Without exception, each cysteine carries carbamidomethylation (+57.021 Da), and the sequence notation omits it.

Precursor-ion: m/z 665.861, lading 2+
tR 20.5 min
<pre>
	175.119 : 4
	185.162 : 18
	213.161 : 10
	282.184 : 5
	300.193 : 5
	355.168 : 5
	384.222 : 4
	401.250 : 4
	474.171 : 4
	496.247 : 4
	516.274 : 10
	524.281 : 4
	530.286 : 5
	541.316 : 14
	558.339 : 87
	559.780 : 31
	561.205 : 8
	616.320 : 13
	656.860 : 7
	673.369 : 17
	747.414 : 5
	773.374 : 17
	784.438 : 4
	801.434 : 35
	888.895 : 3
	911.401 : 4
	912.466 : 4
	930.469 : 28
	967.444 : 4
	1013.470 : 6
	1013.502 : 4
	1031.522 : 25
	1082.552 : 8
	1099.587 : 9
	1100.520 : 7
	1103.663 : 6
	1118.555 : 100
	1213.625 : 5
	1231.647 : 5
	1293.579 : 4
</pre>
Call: VLSTEQDPSAKR 99%
Theoretical neutral mass: 1329.6888 Da; Explained intensity: 79%; Backbone bonds with an ion: 8 of 11; Neutral mass: 1329.707 Da; Stretches of unproven order: P8-K11
Labelled peaks: [(175.12, "y1"), (558.34, "y5"), (673.37, "y6"), (801.43, "y7"), (930.47, "y8"), (1031.52, "y9"), (1118.56, "y10"), (559.78, "y10²⁺"), (1231.65, "y11"), (616.32, "y11²⁺"), (213.16, "b2"), (300.19, "b3"), (401.25, "b4"), (530.29, "b5"), (773.37, "b7"), (541.32, "y5-NH3"), (912.47, "y8-H2O"), (1013.50, "y9-H2O"), (1213.63, "y11-H2O"), (282.18, "b3-H2O"), (656.86, "p-H2O²⁺")]

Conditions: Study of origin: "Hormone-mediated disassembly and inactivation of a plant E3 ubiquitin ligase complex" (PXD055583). Species: Arabidopsis thaliana. Samples loaded on concentrator gel, in-gel trypsin digestion (Bruker Proteineer); nanoLC on BEH C18 column, 150 min gradient; TripleTOF 5600, positive ESI, information-dependent acquisition. The protease used was trypsin. The peptides were measured on TripleTOF 5600.